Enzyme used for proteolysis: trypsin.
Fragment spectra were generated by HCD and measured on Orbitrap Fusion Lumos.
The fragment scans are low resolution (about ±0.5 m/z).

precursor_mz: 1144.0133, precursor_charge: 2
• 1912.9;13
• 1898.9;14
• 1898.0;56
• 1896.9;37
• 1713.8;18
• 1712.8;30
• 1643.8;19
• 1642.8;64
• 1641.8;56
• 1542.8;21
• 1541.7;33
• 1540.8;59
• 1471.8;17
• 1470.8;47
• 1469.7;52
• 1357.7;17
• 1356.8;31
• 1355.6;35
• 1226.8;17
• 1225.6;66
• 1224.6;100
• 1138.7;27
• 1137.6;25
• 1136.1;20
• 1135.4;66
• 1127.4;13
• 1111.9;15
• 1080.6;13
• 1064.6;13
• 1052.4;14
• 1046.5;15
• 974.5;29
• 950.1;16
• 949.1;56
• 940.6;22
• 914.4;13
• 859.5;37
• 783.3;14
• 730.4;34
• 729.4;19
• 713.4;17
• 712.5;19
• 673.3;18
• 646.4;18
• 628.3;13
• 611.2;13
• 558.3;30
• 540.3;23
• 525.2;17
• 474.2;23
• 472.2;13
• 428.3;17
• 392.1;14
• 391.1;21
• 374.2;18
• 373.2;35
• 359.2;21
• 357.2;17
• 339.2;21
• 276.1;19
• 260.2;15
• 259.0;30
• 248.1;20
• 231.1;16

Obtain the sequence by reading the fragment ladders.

The precursor ion at m/z 1144.0133 carries charge 2+, so its neutral mass is 2286.012 Da.

Start at 19.018 (water plus a proton) and follow the y series from the C-terminus:
y(n) 359.2: +340.2 = a stretch that the mass alone does not identify
y(n) 474.2: +115.0 = D
y(n) 730.4: +256.2 = perhaps K/Q + K/Q
y(n) 859.5: +129.1 = E
y(n) 974.5: +115.0 = D
y(n) 1137.6: +163.1 = Y
y(n) 1224.6: +87.0 = S
y(n) 1355.6: +131.0 = M
y(n) 1469.7: +114.1 = N
y(n) 1540.8: +71.1 = A
y(n) 1641.8: +101.0 = T
y(n) 1712.8: +71.0 = A
y(n) 1896.9: +184.1 = a gap that may be A + L/I, or P + S (this step gives no order)
Subtract the last y ion from the whole peptide (MH+): 390.1 = a stretch that the mass alone does not identify

Stepping through the b ions from the N-terminus, beginning from a proton (1.007):
b2 276.1: +275.1 = a gap that may be F + K/Q, or K/Q + M(+15.99) (this step gives no order)
b3 391.1: +115.0 = D
b(n) 646.4: +255.3 = a gap that may be R + V (this step gives no order)

The steps fix [275.1 Da]D[184.1 Da]ATANMSYDE[256.2 Da]D[340.2 Da], where a mass stands for residues that they leave open.

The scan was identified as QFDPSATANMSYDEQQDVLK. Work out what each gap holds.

QF weighs 275.127, for the gap of 275.1.
PS weighs 184.085, for the gap of 184.1.
QQ weighs 256.117, for the gap of 256.2.
VLK weighs 340.247, for the gap of 340.2.
The whole peptide comes to 2286.011 Da, against 2286.012 measured.

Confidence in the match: 99%
Peak assignments:
1224.6	y10
1225.6	y10 13C
1135.4	parent-H2O 2+
1642.8	y14 13C
1540.8	y13
1641.8	y14
949.1	y17 2+
1469.7	y12
1470.8	y12 13C
859.5	y7
1896.9	y17
1355.6	y11
373.2	b3-H2O
730.4	y6
1541.7	y13 13C
1356.8	y11 13C
558.3	b5-NH3
1712.8	y15
259.0	b2-NH3
974.5	y8
1137.6	y9
474.2	y4
391.1	b3
359.2	y3
248.1	a2
729.4	b7-H2O
712.5	y6-H2O
276.1	b2
646.4	b6
1713.8	y15 13C
1046.5	b10-NH3
628.3	b6-H2O
914.4	b9-H2O